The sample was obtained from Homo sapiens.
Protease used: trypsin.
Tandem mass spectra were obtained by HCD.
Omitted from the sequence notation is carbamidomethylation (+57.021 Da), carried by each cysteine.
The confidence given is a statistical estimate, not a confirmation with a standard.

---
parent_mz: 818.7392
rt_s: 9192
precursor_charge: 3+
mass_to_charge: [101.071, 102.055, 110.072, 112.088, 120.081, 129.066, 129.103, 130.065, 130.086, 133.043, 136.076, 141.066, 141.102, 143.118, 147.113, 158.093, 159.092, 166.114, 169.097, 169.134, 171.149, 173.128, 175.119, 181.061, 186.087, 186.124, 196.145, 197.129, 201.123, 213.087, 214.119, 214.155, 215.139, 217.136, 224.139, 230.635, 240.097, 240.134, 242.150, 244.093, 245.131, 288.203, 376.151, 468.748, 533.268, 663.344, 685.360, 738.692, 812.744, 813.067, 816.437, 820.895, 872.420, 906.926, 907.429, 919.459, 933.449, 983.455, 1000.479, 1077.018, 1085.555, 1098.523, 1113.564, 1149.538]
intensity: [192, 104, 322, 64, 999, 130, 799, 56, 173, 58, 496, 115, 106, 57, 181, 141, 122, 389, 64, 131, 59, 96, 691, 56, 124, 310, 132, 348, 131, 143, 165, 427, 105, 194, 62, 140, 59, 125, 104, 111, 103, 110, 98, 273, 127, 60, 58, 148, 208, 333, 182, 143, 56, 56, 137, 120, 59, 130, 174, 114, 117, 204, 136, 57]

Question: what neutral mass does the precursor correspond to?
2453.196 Da, obtained as 3 × (m/z − 1.00728).

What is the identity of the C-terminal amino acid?
R, arginine.

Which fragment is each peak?
101.071 = a1; 102.055 = imm. E; 112.088 = imm. R-17; 120.081 = imm. F; 158.093 = y1-17; 166.114 = y2(2+); 175.119 = y1; 214.155 = a2; 224.139 = b2-18; 230.635 = y3(2+); 242.150 = b2; 468.748 = y7(2+); 533.268 = y8(2+); 685.360 = y5-17; 812.744 = p-18(3+); 813.067 = p-17(3+); 820.895 = y13(2+); 906.926 = y15(2+); 919.459 = y7-17; 933.449 = b16(2+); 983.455 = b9-17; 1000.479 = b9; 1098.523 = y18-17(2+); 1113.564 = b10

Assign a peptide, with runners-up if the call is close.
QLPFRGDEGIFEESFIEERR
Estimated confidence: 99%

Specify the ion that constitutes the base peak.
The m/z 120.081 peak is imm. F, meaning the immonium ion of phenylalanine.

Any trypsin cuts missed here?
The count is 2, after R5 and R19.

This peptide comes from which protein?
Sorting nexin-12 (SNX12, Q9UMY4), residues 101 to 120.